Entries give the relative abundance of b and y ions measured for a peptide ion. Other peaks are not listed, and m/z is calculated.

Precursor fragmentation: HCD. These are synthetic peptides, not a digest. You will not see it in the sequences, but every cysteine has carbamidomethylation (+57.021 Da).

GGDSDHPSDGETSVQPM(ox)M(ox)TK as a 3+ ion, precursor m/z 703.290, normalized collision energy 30
147.113:3 y1
230.077:3 b3
320.146:18 y5 2+
384.175:3 y6 2+
395.196:5 y3
527.689:5 b11 2+
542.231:3 y4
569.195:16 b6
578.213:6 b12 2+
621.729:5 b13 2+
639.284:100 y5
671.263:3 b14 2+
767.343:21 y6
866.411:9 y7
868.307:7 b9
953.443:8 y8
1054.371:24 b11
1155.418:6 b12
1242.451:13 b13
1341.519:8 b14
1469.578:4 b15

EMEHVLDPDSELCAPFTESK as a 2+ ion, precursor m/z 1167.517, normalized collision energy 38
147.113:8 y1
234.145:29 y2
261.090:4 b2
363.187:10 y3
390.133:2 b3
464.235:32 y4
527.192:91 b4
577.245:3 b10 2+
611.304:10 y5
626.260:50 b5
708.356:100 y6
739.344:19 b6
779.393:24 y7
854.371:38 b7
939.424:15 y8
1052.508:9 y9
1282.526:4 b11
1480.662:14 y13

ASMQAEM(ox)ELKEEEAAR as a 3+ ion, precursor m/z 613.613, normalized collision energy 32
159.076:16 b2
175.119:10 y1
246.156:4 y2
290.117:1 b3
317.193:12 y3
416.712:11 y7 2+
418.175:4 b4
446.236:12 y4
473.254:7 y8 2+
537.775:4 y9 2+
575.278:18 y5
611.293:27 y10 2+
675.814:26 y11 2+
704.321:39 y6
711.332:100 y12 2+
775.362:43 y13 2+
832.416:33 y7
840.882:29 y14 2+
884.398:8 y15 2+
945.500:15 y8
1074.543:11 y9
1221.578:2 y10
1421.658:1 y12

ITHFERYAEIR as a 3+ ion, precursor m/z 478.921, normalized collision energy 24
175.119:2 y1
215.139:13 b2
288.203:14 y2
352.198:5 b3
404.227:1 y6 2+
468.749:7 y7 2+
542.283:46 y8 2+
574.280:7 b9 2+
610.812:100 y9 2+
651.346:1 y5
661.336:72 y10 2+

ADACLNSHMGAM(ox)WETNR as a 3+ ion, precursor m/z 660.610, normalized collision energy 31
175.119:23 y1
187.071:69 b2
258.108:20 b3
390.210:27 y3
418.139:9 b4
519.252:29 y4
624.766:29 y10 2+
668.282:20 y11 2+
705.331:64 y5
725.304:65 y12 2+
781.846:100 y13 2+
852.367:16 y6
861.861:60 y14 2+
897.379:57 y15 2+
923.404:7 y7
954.893:8 y16 2+
980.425:50 y8
1111.466:36 y9

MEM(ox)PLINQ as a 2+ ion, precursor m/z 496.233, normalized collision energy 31
147.076:99 y1
261.090:28 b2
261.119:72 y2
408.126:100 b3
618.263:91 b5
731.347:20 b6

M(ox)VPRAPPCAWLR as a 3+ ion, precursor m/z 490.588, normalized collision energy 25
175.119:1 y1
237.645:1 y3 2+
247.111:8 b2
250.636:1 b4 2+
273.163:1 y4 2+
286.155:3 b5 2+
288.203:1 y2
334.681:3 b6 2+
383.207:1 b7 2+
401.705:1 y6 2+
450.231:3 y7 2+
463.223:2 b8 2+
474.282:4 y3
498.741:1 b9 2+
500.265:1 b4
545.319:8 y4
563.801:1 y9 2+
571.302:4 b5
591.781:1 b10 2+
612.327:100 y10 2+
661.861:2 y11 2+
668.355:1 b6
705.350:4 y5
802.403:5 y6
899.456:1 y7
925.438:1 b8
970.493:1 y8
996.475:1 b9

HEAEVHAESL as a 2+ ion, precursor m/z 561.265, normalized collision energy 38
110.071:100 imm. H
132.102:5 y1
219.134:10 y2
267.109:23 b2
348.177:1 y3
352.162:63 b6 2+
387.680:15 b7 2+
419.214:1 y4
452.201:11 b8 2+
467.188:21 b4
495.717:3 b9 2+
556.273:7 y5
566.257:55 b5
655.341:1 y6
703.316:4 b6
774.353:2 b7
784.384:1 y7
855.421:1 y8
903.396:1 b8
984.463:1 y9

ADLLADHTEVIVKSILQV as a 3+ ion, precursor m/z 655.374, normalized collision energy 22
118.086:48 y1
187.071:9 b2
246.145:24 y2
300.155:31 b3
359.229:9 y3
413.239:8 b4
450.300:6 y8 2+
483.730:26 b9 2+
533.264:12 b10 2+
589.806:27 b11 2+
687.440:28 y6
776.441:29 y14 2+
786.508:23 y7
803.446:35 b15 2+
832.983:33 y15 2+
859.988:69 b16 2+
889.525:13 y16 2+
899.592:11 y8
924.017:100 b17 2+
966.453:31 b9
1065.521:53 b10
1178.605:34 b11
1277.674:53 b12

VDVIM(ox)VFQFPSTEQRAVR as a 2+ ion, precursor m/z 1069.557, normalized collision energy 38
175.119:60 y1
215.103:47 b2
274.187:6 y2
314.171:100 b3
345.224:21 y3
427.255:22 b4
501.326:6 y4
522.283:28 y9 2+
574.291:17 b5
595.817:11 y10 2+
629.384:29 y5
659.847:5 y11 2+
673.359:7 b6
733.381:15 y12 2+
758.427:6 y6
782.915:14 y13 2+
859.474:5 y7
946.506:5 y8
1043.559:34 y9
1190.628:12 y10
1318.686:12 y11
1465.755:16 y12
1564.823:6 y13

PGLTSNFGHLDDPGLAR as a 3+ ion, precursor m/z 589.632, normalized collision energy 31
155.081:37 b2
175.119:9 y1
246.156:2 y2
257.161:2 y5 2+
268.166:14 b3
369.213:2 b4
416.262:2 y4
456.222:9 b9 2+
497.259:6 y9 2+
512.764:1 b10 2+
513.314:100 y5
525.770:3 y10 2+
570.278:4 b11 2+
570.288:4 b6
599.304:4 y11 2+
627.791:5 b12 2+
656.326:5 y12 2+
699.842:6 y13 2+
743.368:12 y7
750.365:9 y14 2+
774.378:7 b8
806.908:2 y15 2+
835.418:8 y16 2+
856.452:12 y8
911.437:3 b9
993.511:3 y9
1050.533:6 y10

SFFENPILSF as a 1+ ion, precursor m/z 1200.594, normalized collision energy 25
366.202:8 y3
382.176:11 b3
511.219:8 b4
576.339:100 y5
625.262:31 b5
690.382:18 y6
722.314:30 b6
835.398:41 b7
948.483:60 b8
1035.515:51 b9